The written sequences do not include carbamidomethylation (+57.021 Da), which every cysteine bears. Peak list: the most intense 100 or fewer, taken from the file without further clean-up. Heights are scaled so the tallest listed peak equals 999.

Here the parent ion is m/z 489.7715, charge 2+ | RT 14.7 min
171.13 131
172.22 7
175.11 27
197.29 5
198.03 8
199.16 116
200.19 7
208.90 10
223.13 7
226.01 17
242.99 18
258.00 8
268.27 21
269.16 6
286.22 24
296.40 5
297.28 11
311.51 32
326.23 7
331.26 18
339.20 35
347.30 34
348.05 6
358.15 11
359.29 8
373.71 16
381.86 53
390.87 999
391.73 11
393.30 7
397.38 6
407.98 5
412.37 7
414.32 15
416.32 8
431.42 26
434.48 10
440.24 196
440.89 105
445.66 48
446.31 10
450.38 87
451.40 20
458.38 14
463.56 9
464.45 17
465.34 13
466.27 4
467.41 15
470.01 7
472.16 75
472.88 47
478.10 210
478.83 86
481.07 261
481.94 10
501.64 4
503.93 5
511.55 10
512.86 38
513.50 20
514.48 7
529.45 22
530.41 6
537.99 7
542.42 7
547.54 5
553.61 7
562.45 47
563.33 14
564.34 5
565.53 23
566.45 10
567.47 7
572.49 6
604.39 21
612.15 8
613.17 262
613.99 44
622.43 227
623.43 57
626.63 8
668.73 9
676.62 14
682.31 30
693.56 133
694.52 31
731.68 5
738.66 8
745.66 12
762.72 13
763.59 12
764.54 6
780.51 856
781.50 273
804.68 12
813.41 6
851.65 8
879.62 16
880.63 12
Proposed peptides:
- VVSAGDFKR - firm, 99%
Elemental formula: C43H71N13O13 | Calculated monoisotopic mass: 977.5294 Da | Precursor mass error: -1.0 ppm | Bonds covered: 7 of 8 | Protein match: Large ribosomal subunit protein bL35 (rpmI, P55874) | Precursor neutral mass: 977.528 Da | Termini: one end was not made by the enzyme | Order not fixed by the main ion series: F7-K8
What each peak is: y7²⁺ (390.87); y7 (780.51); y7 13C (781.50); precursor-H2O²⁺ (481.07); y5 (622.43); y8²⁺ (440.24); y6 (693.56); a2 (171.13); b2 (199.16); y3 (450.38); y5 13C (623.43); b4-H2O (339.20); y6²⁺ (347.30); y6 13C (694.52); y1 (175.11); y4 (565.53); b6 (529.45); y5-H2O (604.39); b3-H2O (268.27); y3 13C (451.40); y4 13C (566.45); b6 13C (530.41)

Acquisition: The biological material was derived from Bacillus subtilis subsp. subtilis str. 168. The sample: strain: 168 trp+; material: cells (intracellular proteins); extract: Arg-C digest; method: LTQ Orbitrap Elite, CID. Tandem mass spectra were obtained by CID. Fragments were measured at unit resolution, so match them within 0.5 m/z.